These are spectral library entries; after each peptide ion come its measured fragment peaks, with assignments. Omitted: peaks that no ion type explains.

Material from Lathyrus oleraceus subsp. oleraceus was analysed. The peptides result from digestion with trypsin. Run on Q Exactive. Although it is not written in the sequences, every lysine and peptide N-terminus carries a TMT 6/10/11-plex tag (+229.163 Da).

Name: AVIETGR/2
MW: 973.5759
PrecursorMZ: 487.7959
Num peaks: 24
112.087 11 Imm-R-NH3
158.092 28 y1-NH3
175.119 36 y1
215.114 15 y2-NH3
230.170 87 cleaved tag
232.140 6 y2
273.212 18 a1
301.207 34 b1
316.162 8 y3-NH3
333.188 40 y3
372.281 12 a2
400.276 62 b2
401.203 2 internal IETG
445.205 4 y4-NH3
462.231 5 y4
485.365 7 a3
513.360 51 b3
575.314 9 y5
614.409 8 a4
642.402 42 b4
674.383 11 y6
725.443 3 b5-H2O
743.451 7 b5
974.583 100 precursor
Probability correct: 0.99

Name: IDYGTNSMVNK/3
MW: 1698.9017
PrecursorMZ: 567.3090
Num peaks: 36
136.076 13 Imm-Y
174.087 1 internal NS-CO
184.072 6 internal NS-H2O
191.085 3 internal SM-CO
202.082 5 internal NS
214.118 1 internal VN
216.098 2 internal TN
219.080 2 internal SM
230.170 69 cleaved tag
315.259 12 a1
343.254 19 b1
359.249 1 y1-NH3
376.276 35 y1
458.281 86 b2
472.309 2 y2-H2O
473.292 16 y2-NH3
490.319 100 y2
571.376 1 y3-H2O
572.361 4 y3-NH3
589.387 58 y3
593.349 11 a3
621.344 32 b3
650.373 1 a4
660.354 1 b4-H2O
678.366 55 b4
720.428 8 y4
751.418 15 a5
761.403 34 b5-H2O
779.414 27 b5
807.460 4 y5
865.461 5 a6
875.446 9 b6-H2O
893.456 32 b6
952.494 14 a7
962.479 28 b7-H2O
980.489 23 b7
Probability correct: 0.99

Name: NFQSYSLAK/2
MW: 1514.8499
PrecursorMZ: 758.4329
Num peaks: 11
120.081 4 Imm-F
136.076 7 Imm-Y
230.170 100 cleaved tag
316.217 9 a1
344.213 29 b1
376.275 31 y1
447.312 15 y2
491.281 15 b2
560.397 16 y3
619.342 20 b3
956.473 14 b6
Probability correct: 0.98

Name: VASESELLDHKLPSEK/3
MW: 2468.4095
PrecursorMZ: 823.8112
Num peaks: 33
110.072 10 Imm-H
230.170 100 cleaved tag
301.243 18 a1
329.238 19 b1
372.281 1 a2
376.276 18 y1
400.276 9 b2
487.307 7 b3
505.318 4 y2
588.357 4 a4
592.350 6 y3
608.408 2 internal HKL
616.350 10 b4
671.390 2 y4-H2O
675.387 2 a5
685.374 1 b5-H2O
689.403 59 y4
703.380 7 b5
706.418 1 y8++
723.436 2 internal LDHK
784.482 2 y5-H2O
802.487 17 y5
804.430 4 a6
814.418 3 b6-H2O
832.425 23 b6
917.519 2 a7
945.508 12 b7
1058.596 7 b8
1159.741 6 y6
1173.621 32 b9
1296.802 43 y7
1667.943 13 b11
1781.026 5 b12
Probability correct: 0.99

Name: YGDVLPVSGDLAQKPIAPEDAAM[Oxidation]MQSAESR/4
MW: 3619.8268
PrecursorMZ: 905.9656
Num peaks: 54
136.076 2 Imm-Y
158.093 3 y1-NH3
169.134 17 internal PV-CO
175.118 8 y1
183.149 8 internal LP-CO
197.128 10 internal PV
199.108 6 internal PE-CO
211.144 6 internal LP
227.103 6 internal PE
230.170 68 cleaved tag
260.088 7 internal SGD
262.151 16 y2
266.150 2 internal PVS-H2O
282.181 4 internal PIA
284.160 6 internal PVS
342.129 16 internal PED
365.238 2 a1
391.193 3 y3
393.233 6 b1
413.167 6 internal APED
450.255 3 b2
456.209 19 internal PVSGD
462.231 4 y4
484.204 3 internal PEDAA
486.325 8 internal QK
549.263 11 y5
557.362 10 internal AQK
565.282 85 b3
568.404 2 internal KPI
636.356 5 a4
639.440 3 internal KPIA
660.296 3 y6-NH3
664.350 74 b4
670.445 2 internal LAQK
677.322 11 y6
749.439 12 a5
777.434 100 b5
808.359 7 y7
874.487 8 b6
891.398 13 y8-CH4SO
955.398 4 y8
962.433 9 y9-CH4SO
973.556 9 b7
1033.473 15 y10-CH4SO
1148.501 6 y11-CH4SO
1212.499 2 y11
1232.641 17 b10
1374.600 12 y13-CH4SO
1445.630 2 y14-CH4SO
1655.772 10 y16-CH4SO
1874.081 8 a14
1902.074 23 b14
2183.254 4 b17
2212.122 6 y19-CH4SO
Probability correct: 0.95